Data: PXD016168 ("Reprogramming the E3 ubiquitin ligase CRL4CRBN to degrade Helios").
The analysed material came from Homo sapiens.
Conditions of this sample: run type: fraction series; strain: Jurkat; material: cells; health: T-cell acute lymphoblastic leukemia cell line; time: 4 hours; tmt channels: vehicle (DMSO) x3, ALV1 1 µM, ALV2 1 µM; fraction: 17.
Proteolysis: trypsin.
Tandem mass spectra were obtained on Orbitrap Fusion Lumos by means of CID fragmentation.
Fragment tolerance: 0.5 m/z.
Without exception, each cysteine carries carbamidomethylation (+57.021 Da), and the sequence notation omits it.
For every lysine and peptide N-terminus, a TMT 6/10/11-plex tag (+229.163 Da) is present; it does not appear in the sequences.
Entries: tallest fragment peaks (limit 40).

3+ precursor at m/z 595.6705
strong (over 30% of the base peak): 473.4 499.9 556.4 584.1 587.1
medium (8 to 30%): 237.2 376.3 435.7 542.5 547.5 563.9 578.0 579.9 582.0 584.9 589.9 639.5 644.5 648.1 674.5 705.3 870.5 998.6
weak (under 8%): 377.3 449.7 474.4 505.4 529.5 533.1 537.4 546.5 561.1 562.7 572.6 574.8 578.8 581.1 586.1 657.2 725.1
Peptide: WIDPEQLSNPK
Posterior probability: 99%
Runners-up: none found
Elemental formula: C76[13C]8H131N17[15N]2O23; Calculated monoisotopic mass: 1783.9874 Da; Error: +1.3 ppm; Intensity explained: 58%; Bond coverage: 7 of 10; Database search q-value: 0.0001; From protein: Zinc finger protein ZIC 2 (ZIC2, O95409); Residues: 260-270; Neutral mass: 1783.990 Da; Stretches of unproven order: W1-I2, P4-E5, S8-N9
Fragment annotation:
376.3: y1 +K
473.4: y2 +P
237.2: y2^2
674.5: y4 +SN
529.5: b2 +WI
644.5: b3 +D
870.5: b5 +PE
435.7: b5^2
998.6: b6 +Q
499.9: b6^2
556.4: b7^2 +L
705.3: b10^2 +SNP
547.5: b7-H2O^2
648.1: b9-H2O^2
589.9: precursor-H2O^3
377.3: y1 isotope
474.4: y2 isotope